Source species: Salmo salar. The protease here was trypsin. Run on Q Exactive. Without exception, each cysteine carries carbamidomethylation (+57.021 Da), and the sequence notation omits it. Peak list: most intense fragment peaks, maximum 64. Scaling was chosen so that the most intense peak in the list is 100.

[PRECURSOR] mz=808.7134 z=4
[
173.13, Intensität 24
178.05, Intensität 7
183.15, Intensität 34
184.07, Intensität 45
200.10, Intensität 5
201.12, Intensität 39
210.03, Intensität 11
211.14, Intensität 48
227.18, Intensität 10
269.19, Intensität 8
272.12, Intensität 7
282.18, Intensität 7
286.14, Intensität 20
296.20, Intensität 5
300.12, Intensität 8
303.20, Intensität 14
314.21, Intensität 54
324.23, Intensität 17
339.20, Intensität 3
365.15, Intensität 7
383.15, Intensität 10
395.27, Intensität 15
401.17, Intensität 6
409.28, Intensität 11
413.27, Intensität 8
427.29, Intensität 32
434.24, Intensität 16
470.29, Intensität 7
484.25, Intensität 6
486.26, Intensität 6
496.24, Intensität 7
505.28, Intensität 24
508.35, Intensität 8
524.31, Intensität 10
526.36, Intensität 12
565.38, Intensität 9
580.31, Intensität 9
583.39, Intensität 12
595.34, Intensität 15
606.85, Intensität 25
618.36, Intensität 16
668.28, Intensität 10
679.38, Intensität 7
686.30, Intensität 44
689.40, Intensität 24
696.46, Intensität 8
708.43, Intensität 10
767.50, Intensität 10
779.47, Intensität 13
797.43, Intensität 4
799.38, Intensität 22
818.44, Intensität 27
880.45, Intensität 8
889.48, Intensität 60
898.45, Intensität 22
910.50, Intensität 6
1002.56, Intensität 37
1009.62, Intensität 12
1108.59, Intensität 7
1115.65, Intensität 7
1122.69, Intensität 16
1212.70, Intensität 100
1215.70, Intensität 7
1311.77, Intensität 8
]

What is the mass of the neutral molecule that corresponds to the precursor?
3230.824 Da, calculated as (m/z − 1.00728) × 4.

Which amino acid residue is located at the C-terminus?
Lysine (K)

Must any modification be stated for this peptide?
The answer is no.

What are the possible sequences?
SLILVGLAQNLPDSTLGDLVPLIAEALAMGVK
Confidence in the match: high, 99%

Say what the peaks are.
303.20 y(3)
434.24 y(4)
505.28 y(5)
618.36 y(6)
689.40 y(7)
818.44 y(8)
889.48 y(9)
1002.56 y(10)
1115.65 y(11)
1212.70 y(12)
606.85 y(12)++
1311.77 y(13)
201.12 b(2)
314.21 b(3)
427.29 b(4)
526.36 b(5)
583.39 b(6)
696.46 b(7)
767.50 b(8)
1122.69 b(11)
296.20 b(3)-H2O
409.28 b(4)-H2O
508.35 b(5)-H2O
173.13 a(2)
183.15 internal LP-CO
200.10 internal AQ
211.14 internal LP
227.18 internal LI
272.12 internal AEA
286.14 internal LGD
300.12 internal PDS
324.23 internal PLI
395.27 internal PLIA
401.17 internal PDST
524.31 internal PLIAE
595.34 internal PLIAEA

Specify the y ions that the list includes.
y3, y4, y5, y6, y7, y8, y9, y10, y11, y12 and y13.

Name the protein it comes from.
Albumin 1 (alb1, P21848), residues 39 to 70 (not unique: other genes encoding it, 1).

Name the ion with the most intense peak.
Identity of m/z 1212.70: y(12) - the last 12 residues (PLIAEALAMGVK), charge 1+.